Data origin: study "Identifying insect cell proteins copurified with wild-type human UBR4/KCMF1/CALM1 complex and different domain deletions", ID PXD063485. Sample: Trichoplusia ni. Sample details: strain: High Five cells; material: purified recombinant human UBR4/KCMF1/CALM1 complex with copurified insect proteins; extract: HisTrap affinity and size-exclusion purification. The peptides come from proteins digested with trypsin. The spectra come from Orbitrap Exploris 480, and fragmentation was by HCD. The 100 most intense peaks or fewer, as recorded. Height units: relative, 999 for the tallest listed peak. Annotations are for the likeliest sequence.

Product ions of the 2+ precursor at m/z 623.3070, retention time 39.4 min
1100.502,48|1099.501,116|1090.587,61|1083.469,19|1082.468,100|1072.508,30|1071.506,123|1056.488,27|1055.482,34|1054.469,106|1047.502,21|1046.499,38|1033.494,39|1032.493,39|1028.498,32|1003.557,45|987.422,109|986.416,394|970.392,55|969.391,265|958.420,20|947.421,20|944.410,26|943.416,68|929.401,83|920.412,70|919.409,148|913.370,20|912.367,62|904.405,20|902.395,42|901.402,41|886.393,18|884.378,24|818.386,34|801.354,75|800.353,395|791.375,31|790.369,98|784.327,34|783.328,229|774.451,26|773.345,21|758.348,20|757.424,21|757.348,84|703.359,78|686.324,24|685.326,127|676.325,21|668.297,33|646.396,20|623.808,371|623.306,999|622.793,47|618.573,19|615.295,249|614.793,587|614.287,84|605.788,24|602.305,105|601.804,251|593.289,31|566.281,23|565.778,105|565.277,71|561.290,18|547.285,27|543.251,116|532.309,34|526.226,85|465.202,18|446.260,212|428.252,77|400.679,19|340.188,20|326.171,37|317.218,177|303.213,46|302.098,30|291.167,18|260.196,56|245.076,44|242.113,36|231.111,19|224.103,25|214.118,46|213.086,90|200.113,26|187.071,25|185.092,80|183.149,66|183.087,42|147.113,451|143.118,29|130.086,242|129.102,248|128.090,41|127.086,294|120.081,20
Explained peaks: y1 at 147.113, y2 at 260.196, y3 at 317.218, y4 at 446.260, y5 at 561.290, y7 at 703.359, y8 at 818.386, y9 at 947.421, y10 at 1046.499, b1 at 200.113, b4 at 543.251, b5 at 614.287, b6 at 685.326, b7 at 800.353, b7 2+ at 400.679, b8 at 929.401, b8 2+ at 465.202, b9 at 986.416, b10 at 1099.501, y1-H2O at 129.102, y1-NH3 at 130.086, y4-H2O at 428.252, y10-H2O at 1028.498, b4-NH3 at 526.226, b6-NH3 at 668.297, b7-NH3 at 783.328, b8-NH3 at 912.367, b9-NH3 at 969.391, b10-NH3 at 1082.468, a8 at 901.402, a9 at 958.420, a10 at 1071.506, prec-NH3 2+ at 614.793, prec 2+ at 623.306, internal-DA at 187.071, internal-ED at 245.076, internal-DEG at 302.098, prec-NH3 2+ 13C at 615.295, prec 2+ 13C at 623.808, b6 13C at 686.324, b7-NH3 13C at 784.327, b7 13C at 801.354, b8-NH3 13C at 913.370, b9-NH3 13C at 970.392, b9 13C at 987.422, y10 13C at 1047.502, a10 13C at 1072.508, b10-NH3 13C at 1083.469, b10 13C at 1100.502
Suggested sequence: (carb)-RVEDAADEGIK
Chance of being right: 0.85
Other contenders: none close
Mods: carbamylation on the N-terminus
Formula: C50H84N16O21
Mass error: -0.2 ppm
From protein: Perilipin-4-like isoform X1 (LOC113502218, A0A7E5WFK9)
Position in protein: 1053-1063
Organism: Trichoplusia ni
Order not shown by the fragments: none